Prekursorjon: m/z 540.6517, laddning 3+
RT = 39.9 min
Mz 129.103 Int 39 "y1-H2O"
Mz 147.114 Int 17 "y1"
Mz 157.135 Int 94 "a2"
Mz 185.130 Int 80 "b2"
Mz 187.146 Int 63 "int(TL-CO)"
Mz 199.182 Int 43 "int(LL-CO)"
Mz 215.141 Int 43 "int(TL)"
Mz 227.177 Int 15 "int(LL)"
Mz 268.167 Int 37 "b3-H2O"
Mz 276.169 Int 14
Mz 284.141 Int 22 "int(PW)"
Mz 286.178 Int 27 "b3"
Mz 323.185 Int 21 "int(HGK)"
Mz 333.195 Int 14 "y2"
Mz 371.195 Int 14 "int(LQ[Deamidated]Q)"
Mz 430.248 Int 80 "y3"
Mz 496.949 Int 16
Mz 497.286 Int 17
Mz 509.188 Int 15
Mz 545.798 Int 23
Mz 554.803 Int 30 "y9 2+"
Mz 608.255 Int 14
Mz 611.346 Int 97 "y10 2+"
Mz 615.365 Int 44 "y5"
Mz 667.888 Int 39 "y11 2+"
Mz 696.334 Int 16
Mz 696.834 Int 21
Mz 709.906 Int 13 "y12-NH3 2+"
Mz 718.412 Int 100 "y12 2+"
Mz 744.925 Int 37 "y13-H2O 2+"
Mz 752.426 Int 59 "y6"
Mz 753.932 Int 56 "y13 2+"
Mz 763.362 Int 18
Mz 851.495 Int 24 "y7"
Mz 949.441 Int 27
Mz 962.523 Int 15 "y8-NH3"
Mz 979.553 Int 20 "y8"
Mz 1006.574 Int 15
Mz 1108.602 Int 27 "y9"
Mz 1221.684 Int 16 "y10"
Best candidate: IATLLQ[Deamidated]QVHGKPWK [firm]
Modifications: deamidation on Q6
Molecular formula: C76H122N20O19
Matched intensity: 86%
Source protein: tRNA wybutosine-synthesizing protein 2 homolog (TRMT12, Q53H54)
Residues: 403-416
Organism: Homo sapiens

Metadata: Species sampled: Homo sapiens. The peptides come from proteins digested with trypsin. MS/MS fragmentation: HCD.